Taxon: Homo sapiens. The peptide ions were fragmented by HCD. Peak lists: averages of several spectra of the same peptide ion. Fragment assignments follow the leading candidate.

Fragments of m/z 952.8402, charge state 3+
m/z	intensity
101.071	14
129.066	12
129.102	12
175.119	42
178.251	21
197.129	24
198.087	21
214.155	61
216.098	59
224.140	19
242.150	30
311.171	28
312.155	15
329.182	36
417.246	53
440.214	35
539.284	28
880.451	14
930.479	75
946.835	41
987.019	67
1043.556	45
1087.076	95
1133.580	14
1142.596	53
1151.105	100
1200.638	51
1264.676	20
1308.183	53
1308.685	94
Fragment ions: 1151.105 y20^2+, 1087.076 y19^2+, 1308.685 y23^2+ 13C, 930.479 y16^2+, 987.019 y17^2+, 214.155 a2, 216.098 int. SQ, 1142.596 y20-NH3^2+, 1308.183 y23^2+, 417.246 y3, 1200.638 y21^2+, 1043.556 y18^2+, 175.119 y1, 946.835 parent-H2O^3+, 329.182 b3, 440.214 b4-NH3, 242.150 b2, 311.171 b3-H2O, 539.284 b5-NH3, 198.087 int. SQ-H2O, 1264.676 y22^2+, 224.140 b2-H2O, 312.155 b3-NH3, 101.071 a1
Suggested sequence: QLSQVQSLITNVESQLAEIRSDLER
Conf.: 0.90
Other contenders: none found
Formula: C120H206N36O44; Calculated mass: 2855.4989 Da; Order not shown by the fragments: Q1-L2, T10-D22, L23-E24